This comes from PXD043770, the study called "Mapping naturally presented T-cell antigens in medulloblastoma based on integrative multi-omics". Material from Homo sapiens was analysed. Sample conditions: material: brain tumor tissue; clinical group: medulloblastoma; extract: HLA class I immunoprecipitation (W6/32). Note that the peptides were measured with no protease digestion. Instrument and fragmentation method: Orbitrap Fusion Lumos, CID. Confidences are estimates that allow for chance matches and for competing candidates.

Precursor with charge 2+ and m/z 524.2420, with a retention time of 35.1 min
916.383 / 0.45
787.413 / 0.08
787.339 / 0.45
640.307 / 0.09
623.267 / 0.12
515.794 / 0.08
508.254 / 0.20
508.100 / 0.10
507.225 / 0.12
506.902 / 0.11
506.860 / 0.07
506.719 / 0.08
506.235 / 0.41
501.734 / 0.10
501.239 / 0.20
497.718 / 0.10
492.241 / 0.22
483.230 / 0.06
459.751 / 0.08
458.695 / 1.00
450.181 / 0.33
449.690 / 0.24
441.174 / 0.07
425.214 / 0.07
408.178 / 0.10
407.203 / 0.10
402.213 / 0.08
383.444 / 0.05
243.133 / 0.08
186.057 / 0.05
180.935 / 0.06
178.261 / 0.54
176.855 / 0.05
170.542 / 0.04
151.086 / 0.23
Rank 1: SHSITNM[Oxidation]EI (0.99)
Modifications: oxidation on M7 | Chemical formula: C42H70N12O17S | Monoisotopic mass: 1046.4703 Da | Precursor error: -0.8 ppm | Explained intensity: 55% | Bond coverage: 4 of 8 | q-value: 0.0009 | Protein: Erbin (ERBIN, Q96RT1) | Protein positions: 870-878 | Neutral mass: 1046.469 Da | Residues the ladder does not order: S1-I4, T5-N6
Fragment annotation:
408.18,y3
623.27,y5
425.21,b4
640.31,b6
787.34,b7
916.38,b8
458.70,b8(2+)
243.13,y2-H2O
407.20,b4-H2O
508.25,b5-H2O
449.69,b8-H2O(2+)
450.18,b8-NH3(2+)
492.24,p-CH4SO(2+)